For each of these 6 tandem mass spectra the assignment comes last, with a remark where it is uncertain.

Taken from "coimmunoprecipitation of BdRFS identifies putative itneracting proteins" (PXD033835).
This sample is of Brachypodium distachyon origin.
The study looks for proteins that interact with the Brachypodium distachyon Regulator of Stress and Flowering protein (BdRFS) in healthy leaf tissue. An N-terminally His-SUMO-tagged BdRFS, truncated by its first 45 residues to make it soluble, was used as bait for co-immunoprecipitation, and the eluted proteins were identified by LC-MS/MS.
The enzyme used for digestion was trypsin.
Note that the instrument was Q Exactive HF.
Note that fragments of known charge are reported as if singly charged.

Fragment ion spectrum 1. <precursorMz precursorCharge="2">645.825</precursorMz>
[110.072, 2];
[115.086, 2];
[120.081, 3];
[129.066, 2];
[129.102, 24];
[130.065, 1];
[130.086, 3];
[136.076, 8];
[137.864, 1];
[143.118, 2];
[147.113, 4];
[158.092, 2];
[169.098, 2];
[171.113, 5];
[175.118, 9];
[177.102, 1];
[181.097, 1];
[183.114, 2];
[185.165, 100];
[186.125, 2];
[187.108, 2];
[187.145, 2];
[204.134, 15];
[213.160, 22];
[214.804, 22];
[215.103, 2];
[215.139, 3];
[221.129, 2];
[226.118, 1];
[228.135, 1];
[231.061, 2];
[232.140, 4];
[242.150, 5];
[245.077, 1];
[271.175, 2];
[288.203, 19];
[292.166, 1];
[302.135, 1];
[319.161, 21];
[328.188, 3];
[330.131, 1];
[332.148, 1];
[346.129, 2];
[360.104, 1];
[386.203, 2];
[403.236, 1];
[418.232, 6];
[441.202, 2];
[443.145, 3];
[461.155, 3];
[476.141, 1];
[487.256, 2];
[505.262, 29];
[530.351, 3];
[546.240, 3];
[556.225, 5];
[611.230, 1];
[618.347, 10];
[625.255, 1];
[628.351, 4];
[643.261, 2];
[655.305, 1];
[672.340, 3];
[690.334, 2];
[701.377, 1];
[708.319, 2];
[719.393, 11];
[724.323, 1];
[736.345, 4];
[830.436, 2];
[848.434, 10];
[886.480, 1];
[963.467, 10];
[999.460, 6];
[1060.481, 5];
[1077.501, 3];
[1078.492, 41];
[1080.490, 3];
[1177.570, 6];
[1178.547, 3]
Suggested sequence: IVDN(+0.98)ETISVDGK
Confidence: 0.99
Marked peaks: y1 (147.113) | y2 (204.134) | y3 (319.161) | y4 (418.232) | y5 (505.262) | y6 (618.347) | y7 (719.393) | y8 (848.434) | y9 (963.467) | y10 (1078.492) | y11 (1177.570) | b2 (213.160) | b3 (328.188) | y1-18 (129.102) | y1-17 (130.086) | y2-18 (186.125) | y2-17 (187.108) | y3-17 (302.135) | y5-18 (487.256) | y7-18 (701.377) | y8-18 (830.436) | y10-18 (1060.481) | b6-18 (655.305) | a2 (185.165) | internal-TI-28 (187.145) | internal-VD (215.103) | internal-TI (215.139) | internal-DN(+0.98) (231.061) | internal-N(+0.98)E (245.077) | internal-VDN(+0.98) (330.131) | internal-DN(+0.98)E (360.104) | internal-DN(+0.98)ET (461.155)

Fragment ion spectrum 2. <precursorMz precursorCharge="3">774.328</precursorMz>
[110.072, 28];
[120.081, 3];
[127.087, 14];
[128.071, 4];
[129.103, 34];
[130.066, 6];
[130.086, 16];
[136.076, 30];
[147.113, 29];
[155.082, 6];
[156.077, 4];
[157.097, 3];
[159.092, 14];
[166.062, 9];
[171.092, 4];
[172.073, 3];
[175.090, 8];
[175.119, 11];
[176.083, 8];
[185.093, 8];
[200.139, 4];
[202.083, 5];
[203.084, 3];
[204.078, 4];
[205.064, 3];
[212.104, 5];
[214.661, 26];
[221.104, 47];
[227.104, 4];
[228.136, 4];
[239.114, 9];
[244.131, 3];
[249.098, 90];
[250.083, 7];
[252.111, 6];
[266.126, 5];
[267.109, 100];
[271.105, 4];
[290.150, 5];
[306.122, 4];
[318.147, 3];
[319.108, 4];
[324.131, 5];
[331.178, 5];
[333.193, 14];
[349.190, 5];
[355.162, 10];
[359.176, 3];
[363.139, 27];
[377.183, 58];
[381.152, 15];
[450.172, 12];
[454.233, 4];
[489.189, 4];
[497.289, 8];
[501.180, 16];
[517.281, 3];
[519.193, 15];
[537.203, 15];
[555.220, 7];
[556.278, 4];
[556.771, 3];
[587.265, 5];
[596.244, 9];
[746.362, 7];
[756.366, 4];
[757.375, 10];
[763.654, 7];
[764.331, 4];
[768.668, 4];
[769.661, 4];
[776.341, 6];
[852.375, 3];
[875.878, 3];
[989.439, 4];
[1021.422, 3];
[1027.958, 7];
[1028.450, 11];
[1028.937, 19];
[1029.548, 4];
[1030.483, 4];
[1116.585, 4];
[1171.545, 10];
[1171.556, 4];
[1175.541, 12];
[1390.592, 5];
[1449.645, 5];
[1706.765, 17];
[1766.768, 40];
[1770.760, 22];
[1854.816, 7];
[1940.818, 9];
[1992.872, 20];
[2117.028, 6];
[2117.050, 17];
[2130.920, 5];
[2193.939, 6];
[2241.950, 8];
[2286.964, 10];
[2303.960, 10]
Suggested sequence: EHNSSPGYYDGRYWT(+27.99)M(+15.99)WK
Confidence: 0.20
Also possible: EHNSSPGYYDGRYWT(+27.99)MW(+15.99)K, 0.10; none of these, 0.70
These differ only in where the modification sits.
Marked peaks (top candidate): y1 (147.113) | y2 (333.193) | y8 (1171.545) | y10 (1449.645) | y13 (1766.768) | y15 (1940.818) | y16(2+) (1027.958) | b2 (267.109) | b3 (381.152) | b5 (555.220) | y1-18 (129.103) | y1-17 (130.086) | b2-18 (249.098) | b3-18 (363.139) | b4-18 (450.172) | b5-18 (537.203) | a2 (239.114) | p-17(3+) (768.668) | internal-PG-28 (127.087) | internal-PG (155.082) | internal-SP-28 (157.097) | internal-SP (185.093) | internal-NS (202.083) | internal-HN (252.111) | internal-PGY (318.147) | immonium H (110.072) | immonium Y (136.076) | immonium W (159.092) | y16(2+) isotope (1028.450)

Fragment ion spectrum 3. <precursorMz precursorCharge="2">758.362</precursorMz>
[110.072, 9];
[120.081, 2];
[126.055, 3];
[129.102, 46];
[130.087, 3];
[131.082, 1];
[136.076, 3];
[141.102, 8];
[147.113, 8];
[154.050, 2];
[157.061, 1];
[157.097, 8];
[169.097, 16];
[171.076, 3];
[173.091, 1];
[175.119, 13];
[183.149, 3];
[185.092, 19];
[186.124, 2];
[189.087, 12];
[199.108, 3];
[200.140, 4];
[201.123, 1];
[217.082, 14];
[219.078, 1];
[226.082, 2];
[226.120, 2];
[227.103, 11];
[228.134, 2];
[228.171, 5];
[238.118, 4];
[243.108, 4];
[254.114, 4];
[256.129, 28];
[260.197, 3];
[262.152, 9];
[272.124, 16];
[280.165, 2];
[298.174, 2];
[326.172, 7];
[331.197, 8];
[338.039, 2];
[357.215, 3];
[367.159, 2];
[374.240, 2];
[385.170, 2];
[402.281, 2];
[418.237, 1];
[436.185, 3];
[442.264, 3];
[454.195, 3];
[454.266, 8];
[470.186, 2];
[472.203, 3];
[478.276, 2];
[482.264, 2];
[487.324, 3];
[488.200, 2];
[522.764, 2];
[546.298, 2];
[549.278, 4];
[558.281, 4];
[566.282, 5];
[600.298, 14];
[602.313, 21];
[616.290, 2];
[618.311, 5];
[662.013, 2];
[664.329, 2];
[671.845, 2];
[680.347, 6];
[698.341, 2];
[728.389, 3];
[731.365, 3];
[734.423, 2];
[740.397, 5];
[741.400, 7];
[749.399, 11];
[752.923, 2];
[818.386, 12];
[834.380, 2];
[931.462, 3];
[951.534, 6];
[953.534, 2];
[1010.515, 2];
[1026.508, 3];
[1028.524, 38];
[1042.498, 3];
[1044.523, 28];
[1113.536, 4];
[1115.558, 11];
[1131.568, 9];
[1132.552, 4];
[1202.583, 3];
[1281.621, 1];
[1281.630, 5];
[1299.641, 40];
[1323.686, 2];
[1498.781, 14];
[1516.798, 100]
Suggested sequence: SEPASP(+15.99)ISEPSSPSK
Confidence: 0.75
Also possible: none of these, 0.25
Marked peaks: y1 (147.113) | y3 (331.197) | y4 (418.237) | y6 (602.313) | y7 (731.365) | y8 (818.386) | y9 (931.462) | y10 (1044.523) | y10(2+) (522.764) | y11 (1131.568) | y11(2+) (566.282) | y12 (1202.583) | y13 (1299.641) | b2 (217.082) | b4 (385.170) | b5 (472.203) | b7 (698.341) | y1-18 (129.102) | y1-17 (130.087) | y10-18 (1026.508) | y11-18 (1113.536) | y13-18 (1281.630) | b4-18 (367.159) | b5-18 (454.195) | a2 (189.087) | internal-PAS-18 (238.118) | internal-ASP(+15.99)-18 (254.114) | internal-PAS (256.129) | internal-ASP(+15.99) (272.124) | internal-PASP(+15.99)I (482.264)

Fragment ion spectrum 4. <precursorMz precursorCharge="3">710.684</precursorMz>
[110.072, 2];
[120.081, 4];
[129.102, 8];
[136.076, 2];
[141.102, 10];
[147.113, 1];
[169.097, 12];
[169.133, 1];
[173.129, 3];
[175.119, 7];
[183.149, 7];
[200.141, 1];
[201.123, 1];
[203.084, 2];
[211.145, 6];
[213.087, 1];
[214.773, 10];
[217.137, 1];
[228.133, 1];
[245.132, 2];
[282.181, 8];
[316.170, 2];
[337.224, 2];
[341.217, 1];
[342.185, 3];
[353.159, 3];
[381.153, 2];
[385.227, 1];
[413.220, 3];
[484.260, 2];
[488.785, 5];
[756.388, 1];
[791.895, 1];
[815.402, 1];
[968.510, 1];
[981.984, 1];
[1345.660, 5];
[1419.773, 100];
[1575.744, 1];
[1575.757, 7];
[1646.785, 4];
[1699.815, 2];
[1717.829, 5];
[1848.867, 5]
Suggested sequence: APLMAAPDWEEK(+27.99)EM(+15.99)ALRK
Confidence: 0.30
Also possible: none of these, 0.70
Marked peaks: y1 (147.113) | y12 (1575.744) | y13 (1646.785) | y14 (1717.829) | y15 (1848.867) | b2 (169.097) | b3 (282.181) | b4 (413.220) | b5 (484.260) | y1-18 (129.102) | y3-17(2+) (200.141) | y10-18 (1345.660) | y14-18 (1699.815) | a2 (141.102) | a4 (385.227) | internal-LMA (316.170) | internal-PLM (342.185)

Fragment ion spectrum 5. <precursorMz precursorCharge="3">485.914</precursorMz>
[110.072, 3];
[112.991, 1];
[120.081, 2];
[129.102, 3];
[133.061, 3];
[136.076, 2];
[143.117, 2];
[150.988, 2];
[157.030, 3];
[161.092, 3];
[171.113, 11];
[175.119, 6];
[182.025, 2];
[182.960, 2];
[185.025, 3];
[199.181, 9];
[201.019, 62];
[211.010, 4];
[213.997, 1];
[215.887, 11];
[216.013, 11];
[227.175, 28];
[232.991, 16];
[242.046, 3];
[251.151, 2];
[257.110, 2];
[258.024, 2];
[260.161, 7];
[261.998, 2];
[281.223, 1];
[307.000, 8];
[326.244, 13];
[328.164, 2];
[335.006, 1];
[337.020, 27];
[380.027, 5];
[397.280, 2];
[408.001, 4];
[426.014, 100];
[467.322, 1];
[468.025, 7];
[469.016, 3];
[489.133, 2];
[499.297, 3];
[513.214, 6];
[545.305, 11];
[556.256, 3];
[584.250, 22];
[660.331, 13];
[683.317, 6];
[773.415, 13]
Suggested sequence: HLDM(+15.99)AVLDGS(+27.99)VVR
Confidence: 0.85
Also possible: none of these, 0.15
Marked peaks: y1 (175.119) | y5 (545.305) | y6 (660.331) | y7 (773.415) | b2 (251.151) | b4 (513.214) | b4(2+) (257.110) | b5 (584.250) | b6 (683.317) | a5 (556.256) | immonium H (110.072)

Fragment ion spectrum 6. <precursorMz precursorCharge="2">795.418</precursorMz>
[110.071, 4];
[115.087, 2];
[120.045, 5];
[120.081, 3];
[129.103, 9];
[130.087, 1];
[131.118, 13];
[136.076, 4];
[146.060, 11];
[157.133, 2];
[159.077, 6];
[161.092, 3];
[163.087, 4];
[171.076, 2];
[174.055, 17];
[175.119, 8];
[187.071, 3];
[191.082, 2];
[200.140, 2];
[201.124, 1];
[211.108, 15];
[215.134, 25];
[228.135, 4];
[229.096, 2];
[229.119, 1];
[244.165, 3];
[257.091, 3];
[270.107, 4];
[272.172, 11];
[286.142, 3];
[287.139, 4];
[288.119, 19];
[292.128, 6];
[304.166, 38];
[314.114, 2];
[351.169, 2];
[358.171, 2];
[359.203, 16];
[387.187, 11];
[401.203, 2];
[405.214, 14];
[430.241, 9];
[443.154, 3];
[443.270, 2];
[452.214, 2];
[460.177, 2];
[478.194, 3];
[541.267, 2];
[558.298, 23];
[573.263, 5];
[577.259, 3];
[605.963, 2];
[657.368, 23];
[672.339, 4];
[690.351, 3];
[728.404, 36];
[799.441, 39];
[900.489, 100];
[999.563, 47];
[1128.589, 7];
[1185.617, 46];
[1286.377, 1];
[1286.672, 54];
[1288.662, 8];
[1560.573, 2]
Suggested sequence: LW(+3.99)TGEVTAAVQASPR
Confidence: 0.85
Also possible: none of these, 0.15
Marked peaks: y1 (175.119) | y2 (272.172) | y3 (359.203) | y4 (430.241) | y5 (558.298) | y6 (657.368) | y7 (728.404) | y8 (799.441) | y9 (900.489) | y10 (999.563) | y12 (1185.617) | y13 (1286.672) | b2 (304.166) | b3 (405.214) | b6 (690.351) | b5-18 (573.263) | b6-18 (672.339) | internal-TG (159.077) | internal-GE (187.071) | internal-VQ-28 (200.140) | internal-VT (201.124) | internal-EV-18 (211.108) | internal-VQ (228.135) | internal-EV (229.119) | internal-TGE-18 (270.107) | internal-TGE (288.119) | internal-W(+3.99)T (292.128) | internal-TGEV (387.187) | internal-EVTA (401.203) | internal-W(+3.99)TGE (478.194)